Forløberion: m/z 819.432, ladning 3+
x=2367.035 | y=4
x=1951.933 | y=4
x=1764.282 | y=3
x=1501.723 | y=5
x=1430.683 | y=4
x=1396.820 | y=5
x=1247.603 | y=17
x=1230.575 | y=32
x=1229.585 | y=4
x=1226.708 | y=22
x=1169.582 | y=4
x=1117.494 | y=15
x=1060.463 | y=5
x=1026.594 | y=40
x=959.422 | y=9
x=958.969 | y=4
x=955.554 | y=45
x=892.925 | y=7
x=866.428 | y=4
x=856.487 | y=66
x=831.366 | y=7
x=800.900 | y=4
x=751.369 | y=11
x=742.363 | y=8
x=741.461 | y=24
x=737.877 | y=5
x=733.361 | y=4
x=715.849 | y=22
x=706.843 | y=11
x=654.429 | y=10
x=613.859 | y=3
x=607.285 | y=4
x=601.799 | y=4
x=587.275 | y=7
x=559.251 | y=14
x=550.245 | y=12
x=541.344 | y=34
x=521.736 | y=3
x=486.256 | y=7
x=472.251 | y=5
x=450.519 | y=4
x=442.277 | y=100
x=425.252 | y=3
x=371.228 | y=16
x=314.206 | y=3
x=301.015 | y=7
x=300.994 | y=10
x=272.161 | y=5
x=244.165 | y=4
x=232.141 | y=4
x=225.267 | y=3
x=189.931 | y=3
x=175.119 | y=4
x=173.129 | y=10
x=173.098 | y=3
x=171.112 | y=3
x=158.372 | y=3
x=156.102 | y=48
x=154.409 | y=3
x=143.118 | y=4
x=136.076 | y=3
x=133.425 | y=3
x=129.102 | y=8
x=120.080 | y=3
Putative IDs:
* ESVRDPM[Oxidation]QTGIK[Lactyl]AVDSLVPIGR: very likely, 90%
Elemental formula: C104H178N30O36S
Theoretical neutral mass: 2455.2741 Da
Intensity explained: 77%
Interpreted peaks: y1 (175.119); y2 (232.141); y4 (442.277); y5 (541.344); y6 (654.429); y7 (741.461); y8 (856.487); y9 (955.554); y10 (1026.594); y11 (1226.708); y11^2+ (613.859); y13 (1396.820); b4 (472.251); b5 (587.275); b7 (831.366); b8 (959.422); b9 (1060.463); b10 (1117.494); b10^2+ (559.251); b11 (1230.575); b12 (1430.683); b12^2+ (715.849); b13 (1501.723); b13^2+ (751.369); b14^2+ (800.900); y4-17 (425.252); b9-18^2+ (521.736); b10-18^2+ (550.245); b12-18^2+ (706.843); b13-18^2+ (742.363); b16-18^2+ (892.925); internal-GI-28 (143.118); internal-GI (171.112); internal-K[Lactyl]A-28 (244.165); internal-K[Lactyl]A (272.161); internal-IK[Lactyl] (314.206); internal-GIK[Lactyl] (371.228); internal-K[Lactyl]AVD (486.256)

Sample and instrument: The sample analysed here came from Frankliniella sp. BIOUG14947-G11. Whole thrips ground in liquid nitrogen, urea lysis, TCA precipitation, trypsin digestion, anti-L-lactyllysine antibody immunoaffinity enrichment; nanoLC reversed-phase C18, 60 min gradient, Orbitrap data-dependent MS/MS (HCD). The enzyme used for digestion was trypsin. The instrument in this experiment was Q Exactive HF; ions were fragmented by HCD.